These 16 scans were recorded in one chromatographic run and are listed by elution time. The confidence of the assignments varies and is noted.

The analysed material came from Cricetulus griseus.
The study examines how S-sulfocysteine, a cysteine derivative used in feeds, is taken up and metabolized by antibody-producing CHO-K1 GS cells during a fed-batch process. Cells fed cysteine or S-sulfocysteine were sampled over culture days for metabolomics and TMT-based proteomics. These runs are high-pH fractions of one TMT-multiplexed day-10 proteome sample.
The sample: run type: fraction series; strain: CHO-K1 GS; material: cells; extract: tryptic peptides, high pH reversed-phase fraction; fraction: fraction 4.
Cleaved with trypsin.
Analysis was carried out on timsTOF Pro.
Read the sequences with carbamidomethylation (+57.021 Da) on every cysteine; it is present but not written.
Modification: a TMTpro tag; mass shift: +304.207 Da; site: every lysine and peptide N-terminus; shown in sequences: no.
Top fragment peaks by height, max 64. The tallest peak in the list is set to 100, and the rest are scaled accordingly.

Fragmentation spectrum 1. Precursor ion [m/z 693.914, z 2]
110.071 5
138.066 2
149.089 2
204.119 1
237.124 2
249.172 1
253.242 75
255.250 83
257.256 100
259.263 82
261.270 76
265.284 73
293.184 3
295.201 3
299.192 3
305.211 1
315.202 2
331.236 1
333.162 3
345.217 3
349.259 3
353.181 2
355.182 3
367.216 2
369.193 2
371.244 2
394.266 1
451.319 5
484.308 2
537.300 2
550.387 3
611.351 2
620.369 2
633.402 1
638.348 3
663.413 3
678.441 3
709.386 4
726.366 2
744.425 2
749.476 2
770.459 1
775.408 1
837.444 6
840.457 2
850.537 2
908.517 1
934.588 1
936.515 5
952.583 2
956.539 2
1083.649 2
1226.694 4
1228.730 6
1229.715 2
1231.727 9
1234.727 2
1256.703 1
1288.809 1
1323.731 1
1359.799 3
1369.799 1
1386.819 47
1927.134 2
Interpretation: MTTAQVK
Probability: 90%
Peak annotations:
110.071 5 ?
138.066 2 ?
149.089 2 ?
204.119 1 ?
237.124 2 ?
249.172 1 ?
253.242 75 ?
255.250 83 ?
257.256 100 ?
259.263 82 ?
261.270 76 ?
265.284 73 ?
293.184 3 ?
295.201 3 ?
299.192 3 ?
305.211 1 whole tag
315.202 2 ?
331.236 1 ?
333.162 3 ?
345.217 3 ?
349.259 3 ?
353.181 2 ?
355.182 3 ?
367.216 2 ?
369.193 2 ?
371.244 2 ?
394.266 1 ?
451.319 5 y1
484.308 2 ?
537.300 2 b2
550.387 3 y2
611.351 2 ?
620.369 2 ?
633.402 1 ?
638.348 3 b3
663.413 3 ?
678.441 3 y3
709.386 4 b4
726.366 2 ?
744.425 2 ?
749.476 2 y4
770.459 1 ?
775.408 1 ?
837.444 6 b5
840.457 2 ?
850.537 2 y5
908.517 1 a6
934.588 1 ?
936.515 5 b6
952.583 2 ?
956.539 2 ?
1083.649 2 ?
1226.694 4 ?
1228.730 6 ?
1229.715 2 ?
1231.727 9 ?
1234.727 2 ?
1256.703 1 ?
1288.809 1 ?
1323.731 1 ?
1359.799 3 ?
1369.799 1 ?
1386.819 47 p
1927.134 2 ?

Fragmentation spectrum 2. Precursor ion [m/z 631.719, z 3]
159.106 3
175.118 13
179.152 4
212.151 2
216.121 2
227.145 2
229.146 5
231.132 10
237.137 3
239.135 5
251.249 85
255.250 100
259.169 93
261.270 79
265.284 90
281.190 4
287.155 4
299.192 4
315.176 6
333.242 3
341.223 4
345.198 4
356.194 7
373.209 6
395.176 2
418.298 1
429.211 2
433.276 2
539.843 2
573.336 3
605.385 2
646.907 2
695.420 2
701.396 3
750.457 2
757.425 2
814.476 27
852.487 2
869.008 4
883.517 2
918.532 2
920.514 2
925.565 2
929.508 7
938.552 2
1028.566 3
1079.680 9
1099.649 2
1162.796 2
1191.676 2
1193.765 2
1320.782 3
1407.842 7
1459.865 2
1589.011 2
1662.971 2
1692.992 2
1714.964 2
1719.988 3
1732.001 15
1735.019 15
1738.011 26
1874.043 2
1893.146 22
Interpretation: QKVDLQSLPTR
Probability: 90%
Peak annotations:
159.106 3 ?
175.118 13 y1
179.152 4 ?
212.151 2 ?
216.121 2 ?
227.145 2 ?
229.146 5 ?
231.132 10 ?
237.137 3 ?
239.135 5 ?
251.249 85 ?
255.250 100 ?
259.169 93 ?
261.270 79 ?
265.284 90 ?
281.190 4 ?
287.155 4 ?
299.192 4 ?
315.176 6 ?
333.242 3 ?
341.223 4 ?
345.198 4 ?
356.194 7 y3-17
373.209 6 ?
395.176 2 ?
418.298 1 ?
429.211 2 ?
433.276 2 b1
539.843 2 ?
573.336 3 y5
605.385 2 ?
646.907 2 ?
695.420 2 b7-18^2+
701.396 3 y6
750.457 2 ?
757.425 2 ?
814.476 27 y7
852.487 2 ?
869.008 4 ?
883.517 2 ?
918.532 2 ?
920.514 2 ?
925.565 2 ?
929.508 7 y8
938.552 2 ?
1028.566 3 y9
1079.680 9 b4
1099.649 2 ?
1162.796 2 ?
1191.676 2 ?
1193.765 2 ?
1320.782 3 ?
1407.842 7 b7
1459.865 2 ?
1589.011 2 ?
1662.971 2 ?
1692.992 2 ?
1714.964 2 ?
1719.988 3 ?
1732.001 15 ?
1735.019 15 ?
1738.011 26 ?
1874.043 2 ?
1893.146 22 p

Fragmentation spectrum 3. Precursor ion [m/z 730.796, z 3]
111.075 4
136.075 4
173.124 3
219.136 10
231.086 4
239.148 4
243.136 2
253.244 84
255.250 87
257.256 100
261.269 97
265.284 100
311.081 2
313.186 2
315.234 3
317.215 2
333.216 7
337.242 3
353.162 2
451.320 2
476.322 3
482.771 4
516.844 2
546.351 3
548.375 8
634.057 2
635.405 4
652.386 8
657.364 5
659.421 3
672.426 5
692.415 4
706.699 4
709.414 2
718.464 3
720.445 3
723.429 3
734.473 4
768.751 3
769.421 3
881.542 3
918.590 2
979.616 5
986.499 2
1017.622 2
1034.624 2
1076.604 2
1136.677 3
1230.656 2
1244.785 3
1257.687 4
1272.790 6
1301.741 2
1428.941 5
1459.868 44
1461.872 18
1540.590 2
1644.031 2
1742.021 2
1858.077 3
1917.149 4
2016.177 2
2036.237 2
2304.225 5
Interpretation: KNQPPVAIVSPK
Probability: 90%
Peak annotations:
111.075 4 ?
136.075 4 ?
173.124 3 ?
219.136 10 ?
231.086 4 ?
239.148 4 ?
243.136 2 ?
253.244 84 ?
255.250 87 ?
257.256 100 ?
261.269 97 ?
265.284 100 ?
311.081 2 ?
313.186 2 ?
315.234 3 ?
317.215 2 ?
333.216 7 ?
337.242 3 ?
353.162 2 ?
451.320 2 y1
476.322 3 ?
482.771 4 ?
516.844 2 ?
546.351 3 ?
548.375 8 y2
634.057 2 ?
635.405 4 y3
652.386 8 ?
657.364 5 ?
659.421 3 ?
672.426 5 b7^2+
692.415 4 ?
706.699 4 ?
709.414 2 ?
718.464 3 ?
720.445 3 b8-17^2+
723.429 3 ?
734.473 4 y4
768.751 3 ?
769.421 3 ?
881.542 3 ?
918.590 2 y6
979.616 5 b3
986.499 2 ?
1017.622 2 ?
1034.624 2 ?
1076.604 2 ?
1136.677 3 ?
1230.656 2 ?
1244.785 3 ?
1257.687 4 ?
1272.790 6 b6
1301.741 2 ?
1428.941 5 ?
1459.868 44 ?
1461.872 18 ?
1540.590 2 ?
1644.031 2 ?
1742.021 2 ?
1858.077 3 ?
1917.149 4 ?
2016.177 2 ?
2036.237 2 ?
2304.225 5 ?

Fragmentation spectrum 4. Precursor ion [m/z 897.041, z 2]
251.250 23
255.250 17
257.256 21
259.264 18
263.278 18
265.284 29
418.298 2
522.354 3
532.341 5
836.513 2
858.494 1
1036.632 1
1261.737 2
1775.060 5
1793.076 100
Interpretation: LNPQTVNSIAK
Probability: 90%
Peak annotations:
251.250 23 ?
255.250 17 ?
257.256 21 ?
259.264 18 ?
263.278 18 ?
265.284 29 ?
418.298 2 b1
522.354 3 y2
532.341 5 b2
836.513 2 y5
858.494 1 b5
1036.632 1 y7
1261.737 2 y9
1775.060 5 ?
1793.076 100 p

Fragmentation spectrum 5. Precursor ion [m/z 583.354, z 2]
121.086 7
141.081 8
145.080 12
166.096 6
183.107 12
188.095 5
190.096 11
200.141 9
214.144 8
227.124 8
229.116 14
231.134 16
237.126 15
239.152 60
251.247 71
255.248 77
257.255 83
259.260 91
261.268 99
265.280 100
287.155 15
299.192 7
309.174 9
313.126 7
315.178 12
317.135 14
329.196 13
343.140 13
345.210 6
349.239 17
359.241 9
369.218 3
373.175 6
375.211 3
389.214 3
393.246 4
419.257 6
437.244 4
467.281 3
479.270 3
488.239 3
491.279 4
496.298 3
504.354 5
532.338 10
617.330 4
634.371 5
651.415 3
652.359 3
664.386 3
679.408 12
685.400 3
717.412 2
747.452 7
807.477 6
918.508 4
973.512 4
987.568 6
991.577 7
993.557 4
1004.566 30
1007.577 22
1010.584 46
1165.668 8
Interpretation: NLFQLAR
Probability: 90%
Peak annotations:
121.086 7 ?
141.081 8 ?
145.080 12 ?
166.096 6 ?
183.107 12 ?
188.095 5 ?
190.096 11 ?
200.141 9 ?
214.144 8 ?
227.124 8 ?
229.116 14 ?
231.134 16 ?
237.126 15 ?
239.152 60 ?
251.247 71 ?
255.248 77 ?
257.255 83 ?
259.260 91 ?
261.268 99 ?
265.280 100 ?
287.155 15 ?
299.192 7 ?
309.174 9 y5-17^2+
313.126 7 ?
315.178 12 ?
317.135 14 ?
329.196 13 ?
343.140 13 ?
345.210 6 ?
349.239 17 ?
359.241 9 y3
369.218 3 ?
373.175 6 ?
375.211 3 ?
389.214 3 ?
393.246 4 ?
419.257 6 b1
437.244 4 ?
467.281 3 ?
479.270 3 ?
488.239 3 ?
491.279 4 ?
496.298 3 ?
504.354 5 a2
532.338 10 b2
617.330 4 y5-17
634.371 5 y5
651.415 3 a3
652.359 3 ?
664.386 3 ?
679.408 12 b3
685.400 3 ?
717.412 2 ?
747.452 7 y6
807.477 6 b4
918.508 4 ?
973.512 4 ?
987.568 6 ?
991.577 7 b6
993.557 4 ?
1004.566 30 ?
1007.577 22 ?
1010.584 46 ?
1165.668 8 ?

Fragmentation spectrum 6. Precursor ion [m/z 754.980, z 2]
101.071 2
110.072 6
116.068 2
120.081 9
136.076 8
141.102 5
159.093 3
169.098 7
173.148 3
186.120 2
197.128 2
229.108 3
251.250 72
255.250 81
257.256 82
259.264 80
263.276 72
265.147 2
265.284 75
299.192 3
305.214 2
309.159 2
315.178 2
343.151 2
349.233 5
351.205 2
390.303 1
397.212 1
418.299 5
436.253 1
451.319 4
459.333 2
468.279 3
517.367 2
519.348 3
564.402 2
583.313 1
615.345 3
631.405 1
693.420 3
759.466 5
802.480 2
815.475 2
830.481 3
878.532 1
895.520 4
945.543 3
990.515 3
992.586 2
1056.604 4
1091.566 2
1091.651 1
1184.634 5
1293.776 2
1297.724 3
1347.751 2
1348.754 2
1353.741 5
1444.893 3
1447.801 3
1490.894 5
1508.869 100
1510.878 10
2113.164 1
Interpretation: LVNQWIK
Probability: 90%
Peak annotations:
101.071 2 Imm-Q
110.072 6 ?
116.068 2 ?
120.081 9 ?
136.076 8 ?
141.102 5 ?
159.093 3 Imm-W
169.098 7 ?
173.148 3 ?
186.120 2 ?
197.128 2 ?
229.108 3 ?
251.250 72 ?
255.250 81 ?
257.256 82 ?
259.264 80 ?
263.276 72 ?
265.147 2 ?
265.284 75 ?
299.192 3 ?
305.214 2 whole tag
309.159 2 ?
315.178 2 ?
343.151 2 ?
349.233 5 ?
351.205 2 ?
390.303 1 a1
397.212 1 ?
418.299 5 b1
436.253 1 ?
451.319 4 y1
459.333 2 ?
468.279 3 ?
517.367 2 b2
519.348 3 ?
564.402 2 y2
583.313 1 ?
615.345 3 ?
631.405 1 b3
693.420 3 ?
759.466 5 b4
802.480 2 ?
815.475 2 ?
830.481 3 ?
878.532 1 y4
895.520 4 ?
945.543 3 b5
990.515 3 ?
992.586 2 y5
1056.604 4 ?
1091.566 2 ?
1091.651 1 y6
1184.634 5 ?
1293.776 2 ?
1297.724 3 ?
1347.751 2 ?
1348.754 2 ?
1353.741 5 ?
1444.893 3 ?
1447.801 3 ?
1490.894 5 ?
1508.869 100 ?
1510.878 10 ?
2113.164 1 ?

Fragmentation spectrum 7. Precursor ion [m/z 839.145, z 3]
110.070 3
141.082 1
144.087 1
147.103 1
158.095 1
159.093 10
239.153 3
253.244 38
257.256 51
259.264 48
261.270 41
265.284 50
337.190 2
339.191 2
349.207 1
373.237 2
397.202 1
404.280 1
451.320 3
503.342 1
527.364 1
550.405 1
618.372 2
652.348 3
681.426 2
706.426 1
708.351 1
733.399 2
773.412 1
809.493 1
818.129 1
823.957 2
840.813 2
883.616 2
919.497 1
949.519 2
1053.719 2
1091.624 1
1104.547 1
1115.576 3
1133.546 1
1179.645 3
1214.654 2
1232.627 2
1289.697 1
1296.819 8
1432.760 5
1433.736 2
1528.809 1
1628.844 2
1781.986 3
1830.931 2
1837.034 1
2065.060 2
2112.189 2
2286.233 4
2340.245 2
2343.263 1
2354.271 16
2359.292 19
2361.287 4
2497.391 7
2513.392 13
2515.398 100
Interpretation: VVDDWANDGWGLKK
Probability: 90%
Peak annotations:
110.070 3 ?
141.082 1 ?
144.087 1 ?
147.103 1 ?
158.095 1 ?
159.093 10 Imm-W
239.153 3 ?
253.244 38 ?
257.256 51 ?
259.264 48 ?
261.270 41 ?
265.284 50 ?
337.190 2 ?
339.191 2 ?
349.207 1 ?
373.237 2 ?
397.202 1 ?
404.280 1 b1
451.320 3 y1
503.342 1 ?
527.364 1 y4^2+
550.405 1 ?
618.372 2 b3
652.348 3 ?
681.426 2 ?
706.426 1 y7^2+
708.351 1 ?
733.399 2 b4
773.412 1 ?
809.493 1 ?
818.129 1 ?
823.957 2 ?
840.813 2 ?
883.616 2 y2
919.497 1 ?
949.519 2 y11^2+
1053.719 2 y4
1091.624 1 ?
1104.547 1 b7
1115.576 3 ?
1133.546 1 ?
1179.645 3 ?
1214.654 2 ?
1232.627 2 ?
1289.697 1 ?
1296.819 8 y6
1432.760 5 ?
1433.736 2 ?
1528.809 1 ?
1628.844 2 ?
1781.986 3 ?
1830.931 2 ?
1837.034 1 ?
2065.060 2 ?
2112.189 2 ?
2286.233 4 ?
2340.245 2 ?
2343.263 1 ?
2354.271 16 ?
2359.292 19 ?
2361.287 4 ?
2497.391 7 ?
2513.392 13 ?
2515.398 100 p

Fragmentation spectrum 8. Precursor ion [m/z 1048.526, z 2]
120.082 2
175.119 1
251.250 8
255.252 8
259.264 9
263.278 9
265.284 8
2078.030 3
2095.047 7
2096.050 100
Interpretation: EFGFQNNGFSVYINR
Probability: 60%
Peak annotations:
120.082 2 Imm-F
175.119 1 y1
251.250 8 ?
255.252 8 ?
259.264 9 ?
263.278 9 ?
265.284 8 ?
2078.030 3 ?
2095.047 7 ?
2096.050 100 p

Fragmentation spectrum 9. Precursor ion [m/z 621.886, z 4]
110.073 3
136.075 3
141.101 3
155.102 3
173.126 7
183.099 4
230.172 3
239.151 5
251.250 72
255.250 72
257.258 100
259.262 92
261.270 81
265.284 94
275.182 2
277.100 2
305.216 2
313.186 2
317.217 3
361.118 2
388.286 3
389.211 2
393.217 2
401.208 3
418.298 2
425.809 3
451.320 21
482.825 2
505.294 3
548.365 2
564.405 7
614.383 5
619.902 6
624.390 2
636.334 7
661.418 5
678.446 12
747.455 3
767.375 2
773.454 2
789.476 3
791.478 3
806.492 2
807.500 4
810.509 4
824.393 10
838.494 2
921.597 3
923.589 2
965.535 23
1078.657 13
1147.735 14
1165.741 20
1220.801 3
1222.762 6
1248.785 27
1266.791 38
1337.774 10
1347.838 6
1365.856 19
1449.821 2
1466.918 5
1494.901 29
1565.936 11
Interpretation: IKDLSTVEALQNLK
Probability: 99%
Peak annotations:
110.073 3 ?
136.075 3 ?
141.101 3 ?
155.102 3 ?
173.126 7 ?
183.099 4 ?
230.172 3 ?
239.151 5 ?
251.250 72 ?
255.250 72 ?
257.258 100 ?
259.262 92 ?
261.270 81 ?
265.284 94 ?
275.182 2 ?
277.100 2 ?
305.216 2 whole tag
313.186 2 internal-ALQ
317.217 3 ?
361.118 2 ?
388.286 3 ?
389.211 2 ?
393.217 2 ?
401.208 3 ?
418.298 2 b1
425.809 3 ?
451.320 21 y1
482.825 2 ?
505.294 3 ?
548.365 2 ?
564.405 7 y2
614.383 5 ?
619.902 6 ?
624.390 2 ?
636.334 7 ?
661.418 5 y3-17
678.446 12 y3
747.455 3 ?
767.375 2 ?
773.454 2 ?
789.476 3 y4-17
791.478 3 ?
806.492 2 ?
807.500 4 ?
810.509 4 ?
824.393 10 ?
838.494 2 ?
921.597 3 ?
923.589 2 ?
965.535 23 ?
1078.657 13 ?
1147.735 14 b5-18
1165.741 20 b5
1220.801 3 ?
1222.762 6 ?
1248.785 27 b6-18
1266.791 38 b6
1337.774 10 ?
1347.838 6 b7-18
1365.856 19 b7
1449.821 2 ?
1466.918 5 ?
1494.901 29 b8
1565.936 11 b9

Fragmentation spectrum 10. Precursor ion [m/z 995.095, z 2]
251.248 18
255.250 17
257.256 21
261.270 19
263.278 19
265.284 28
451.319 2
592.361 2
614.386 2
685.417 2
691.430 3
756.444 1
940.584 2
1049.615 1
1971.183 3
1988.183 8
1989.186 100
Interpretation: STVVSTAVALAAYK
Probability: 90%
Peak annotations:
251.248 18 ?
255.250 17 ?
257.256 21 ?
261.270 19 ?
263.278 19 ?
265.284 28 ?
451.319 2 y1
592.361 2 b3
614.386 2 y2
685.417 2 y3
691.430 3 b4
756.444 1 ?
940.584 2 y6
1049.615 1 b8
1971.183 3 ?
1988.183 8 ?
1989.186 100 p

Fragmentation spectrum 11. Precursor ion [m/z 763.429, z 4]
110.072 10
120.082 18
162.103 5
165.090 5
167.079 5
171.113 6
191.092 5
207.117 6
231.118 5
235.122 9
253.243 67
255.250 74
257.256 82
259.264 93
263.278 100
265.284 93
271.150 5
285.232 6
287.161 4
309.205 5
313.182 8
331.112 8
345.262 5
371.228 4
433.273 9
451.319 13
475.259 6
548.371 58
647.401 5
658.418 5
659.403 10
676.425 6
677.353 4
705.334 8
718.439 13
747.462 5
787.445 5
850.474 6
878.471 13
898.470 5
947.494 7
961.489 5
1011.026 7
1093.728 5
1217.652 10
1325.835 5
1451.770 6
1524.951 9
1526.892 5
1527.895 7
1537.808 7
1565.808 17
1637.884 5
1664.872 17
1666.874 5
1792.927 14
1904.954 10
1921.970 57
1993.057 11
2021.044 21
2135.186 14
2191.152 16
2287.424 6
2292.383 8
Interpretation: QLTACPELPHNVQEVLGLAQPK
Probability: 99%
Peak annotations:
110.072 10 Imm-H
120.082 18 ?
162.103 5 ?
165.090 5 ?
167.079 5 ?
171.113 6 ?
191.092 5 ?
207.117 6 ?
231.118 5 ?
235.122 9 ?
253.243 67 ?
255.250 74 ?
257.256 82 ?
259.264 93 ?
263.278 100 ?
265.284 93 ?
271.150 5 ?
285.232 6 ?
287.161 4 ?
309.205 5 ?
313.182 8 ?
331.112 8 ?
345.262 5 ?
371.228 4 ?
433.273 9 b1
451.319 13 y1
475.259 6 ?
548.371 58 y2
647.401 5 b3
658.418 5 y3-18
659.403 10 y3-17
676.425 6 y3
677.353 4 ?
705.334 8 internal-PHNVQE
718.439 13 b4
747.462 5 y4
787.445 5 ?
850.474 6 a5
878.471 13 b5
898.470 5 ?
947.494 7 ?
961.489 5 b14^2+
1011.026 7 b15^2+
1093.728 5 ?
1217.652 10 b8
1325.835 5 ?
1451.770 6 b10
1524.951 9 ?
1526.892 5 ?
1527.895 7 ?
1537.808 7 a11
1565.808 17 b11
1637.884 5 ?
1664.872 17 b12
1666.874 5 ?
1792.927 14 b13
1904.954 10 b14-17
1921.970 57 b14
1993.057 11 a15
2021.044 21 b15
2135.186 14 ?
2191.152 16 b17
2287.424 6 ?
2292.383 8 ?

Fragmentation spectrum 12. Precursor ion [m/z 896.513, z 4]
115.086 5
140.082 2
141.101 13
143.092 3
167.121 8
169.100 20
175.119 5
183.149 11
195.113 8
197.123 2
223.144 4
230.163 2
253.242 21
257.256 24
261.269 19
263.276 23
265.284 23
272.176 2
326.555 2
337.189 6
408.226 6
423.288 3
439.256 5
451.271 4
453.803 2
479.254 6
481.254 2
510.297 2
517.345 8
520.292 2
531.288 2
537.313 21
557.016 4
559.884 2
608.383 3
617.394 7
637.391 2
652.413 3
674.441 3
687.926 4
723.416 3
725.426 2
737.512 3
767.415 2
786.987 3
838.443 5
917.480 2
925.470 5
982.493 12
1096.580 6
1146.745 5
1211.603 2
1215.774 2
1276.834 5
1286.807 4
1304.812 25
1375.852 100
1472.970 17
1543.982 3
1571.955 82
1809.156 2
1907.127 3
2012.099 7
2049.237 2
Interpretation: KPAAGLSAAPVPPAAAAPLLDLGSDSVPPAPR
Probability: 90%
Peak annotations:
115.086 5 ?
140.082 2 ?
141.101 13 ?
143.092 3 ?
167.121 8 ?
169.100 20 ?
175.119 5 y1
183.149 11 ?
195.113 8 internal-PP
197.123 2 ?
223.144 4 ?
230.163 2 ?
253.242 21 ?
257.256 24 ?
261.269 19 ?
263.276 23 ?
265.284 23 ?
272.176 2 y2
326.555 2 ?
337.189 6 internal-PPAA
408.226 6 internal-PPAAA
423.288 3 ?
439.256 5 internal-PLLD
451.271 4 ?
453.803 2 ?
479.254 6 ?
481.254 2 ?
510.297 2 ?
517.345 8 ?
520.292 2 y5-17
531.288 2 ?
537.313 21 y5
557.016 4 ?
559.884 2 ?
608.383 3 b7-18^2+
617.394 7 b7^2+
637.391 2 ?
652.413 3 ?
674.441 3 ?
687.926 4 ?
723.416 3 y7
725.426 2 ?
737.512 3 b1
767.415 2 y15^2+
786.987 3 ?
838.443 5 y8
917.480 2 ?
925.470 5 y9
982.493 12 y10
1096.580 6 ?
1146.745 5 b6
1211.603 2 ?
1215.774 2 b7-18
1276.834 5 ?
1286.807 4 b8-18
1304.812 25 b8
1375.852 100 b9
1472.970 17 ?
1543.982 3 a11
1571.955 82 b11
1809.156 2 ?
1907.127 3 ?
2012.099 7 y21
2049.237 2 ?

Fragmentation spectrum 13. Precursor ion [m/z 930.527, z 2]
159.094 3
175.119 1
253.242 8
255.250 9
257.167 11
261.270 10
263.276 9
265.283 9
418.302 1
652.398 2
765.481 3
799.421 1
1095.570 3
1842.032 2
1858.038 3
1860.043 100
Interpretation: LFSLPAQPLWNNR
Probability: 90%
Peak annotations:
159.094 3 Imm-W
175.119 1 y1
253.242 8 ?
255.250 9 ?
257.167 11 ?
261.270 10 ?
263.276 9 ?
265.283 9 ?
418.302 1 b1
652.398 2 b3
765.481 3 b4
799.421 1 y6
1095.570 3 y9
1842.032 2 ?
1858.038 3 ?
1860.043 100 p

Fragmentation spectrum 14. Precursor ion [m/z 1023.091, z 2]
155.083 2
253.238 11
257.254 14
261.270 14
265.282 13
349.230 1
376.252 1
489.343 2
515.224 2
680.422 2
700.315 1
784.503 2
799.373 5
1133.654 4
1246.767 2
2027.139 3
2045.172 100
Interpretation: ALPGMGTTIDVILINGR
Probability: 60%
Peak annotations:
155.083 2 ?
253.238 11 ?
257.254 14 ?
261.270 14 ?
265.282 13 ?
349.230 1 ?
376.252 1 b1
489.343 2 b2
515.224 2 ?
680.422 2 ?
700.315 1 ?
784.503 2 y7
799.373 5 ?
1133.654 4 ?
1246.767 2 ?
2027.139 3 ?
2045.172 100 p

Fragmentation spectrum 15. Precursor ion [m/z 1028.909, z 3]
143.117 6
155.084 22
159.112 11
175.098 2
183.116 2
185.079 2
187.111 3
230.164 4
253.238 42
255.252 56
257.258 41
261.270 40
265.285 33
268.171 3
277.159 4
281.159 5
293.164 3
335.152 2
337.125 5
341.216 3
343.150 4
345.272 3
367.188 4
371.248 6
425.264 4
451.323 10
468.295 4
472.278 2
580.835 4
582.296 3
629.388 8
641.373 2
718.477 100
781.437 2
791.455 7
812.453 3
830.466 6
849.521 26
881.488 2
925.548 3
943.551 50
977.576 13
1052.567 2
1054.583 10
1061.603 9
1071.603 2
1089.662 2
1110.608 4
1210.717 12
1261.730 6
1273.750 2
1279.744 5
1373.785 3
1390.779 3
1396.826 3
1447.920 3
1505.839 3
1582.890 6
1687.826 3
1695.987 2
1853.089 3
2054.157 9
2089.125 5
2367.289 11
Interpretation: GPAVGGSLPGISVQGLEGNLQMPGIK
Probability: 90%
Peak annotations:
143.117 6 ?
155.084 22 ?
159.112 11 ?
175.098 2 ?
183.116 2 ?
185.079 2 ?
187.111 3 ?
230.164 4 ?
253.238 42 ?
255.252 56 ?
257.258 41 ?
261.270 40 ?
265.285 33 ?
268.171 3 ?
277.159 4 ?
281.159 5 ?
293.164 3 ?
335.152 2 ?
337.125 5 ?
341.216 3 ?
343.150 4 ?
345.272 3 ?
367.188 4 ?
371.248 6 ?
425.264 4 y5^2+
451.323 10 y1
468.295 4 ?
472.278 2 ?
580.835 4 ?
582.296 3 ?
629.388 8 b4
641.373 2 ?
718.477 100 y4
781.437 2 ?
791.455 7 ?
812.453 3 b7-18
830.466 6 b7
849.521 26 y5
881.488 2 ?
925.548 3 b8-18
943.551 50 b8
977.576 13 y6
1052.567 2 ?
1054.583 10 ?
1061.603 9 ?
1071.603 2 y18^2+
1089.662 2 ?
1110.608 4 ?
1210.717 12 b11
1261.730 6 y9
1273.750 2 ?
1279.744 5 b12-18
1373.785 3 ?
1390.779 3 y10
1396.826 3 b13
1447.920 3 ?
1505.839 3 ?
1582.890 6 ?
1687.826 3 ?
1695.987 2 ?
1853.089 3 ?
2054.157 9 ?
2089.125 5 ?
2367.289 11 b22

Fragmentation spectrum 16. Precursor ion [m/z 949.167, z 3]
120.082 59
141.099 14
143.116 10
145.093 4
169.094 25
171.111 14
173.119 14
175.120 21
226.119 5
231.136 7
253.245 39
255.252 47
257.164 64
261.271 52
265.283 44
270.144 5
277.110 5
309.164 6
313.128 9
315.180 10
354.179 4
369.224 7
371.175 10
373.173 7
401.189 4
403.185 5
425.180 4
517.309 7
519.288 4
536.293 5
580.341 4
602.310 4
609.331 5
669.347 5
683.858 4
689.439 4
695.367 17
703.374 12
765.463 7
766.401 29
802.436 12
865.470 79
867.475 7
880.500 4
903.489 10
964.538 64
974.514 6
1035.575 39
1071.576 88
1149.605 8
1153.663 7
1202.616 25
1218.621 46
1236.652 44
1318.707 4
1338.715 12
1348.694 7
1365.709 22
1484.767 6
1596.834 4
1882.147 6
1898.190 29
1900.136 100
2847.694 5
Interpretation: FQDAVVANSFFIMPATVADATAVR
Probability: 99%
Peak annotations:
120.082 59 Imm-F
141.099 14 ?
143.116 10 internal-AV-28
145.093 4 ?
169.094 25 ?
171.111 14 internal-AV
173.119 14 y3^2+
175.120 21 y1
226.119 5 ?
231.136 7 ?
253.245 39 ?
255.252 47 ?
257.164 64 y2-17
261.271 52 ?
265.283 44 ?
270.144 5 internal-PAT
277.110 5 ?
309.164 6 ?
313.128 9 ?
315.180 10 ?
354.179 4 ?
369.224 7 ?
371.175 10 ?
373.173 7 ?
401.189 4 ?
403.185 5 ?
425.180 4 ?
517.309 7 y5
519.288 4 ?
536.293 5 y11^2+
580.341 4 b2
602.310 4 ?
609.331 5 ?
669.347 5 ?
683.858 4 ?
689.439 4 ?
695.367 17 b3
703.374 12 y7
765.463 7 ?
766.401 29 b4
802.436 12 y8
865.470 79 b5
867.475 7 ?
880.500 4 ?
903.489 10 y9
964.538 64 b6
974.514 6 y10
1035.575 39 b7
1071.576 88 y11
1149.605 8 b8
1153.663 7 ?
1202.616 25 y12
1218.621 46 ?
1236.652 44 b9
1318.707 4 ?
1338.715 12 ?
1348.694 7 ?
1365.709 22 b10-18
1484.767 6 ?
1596.834 4 ?
1882.147 6 ?
1898.190 29 ?
1900.136 100 ?
2847.694 5 ?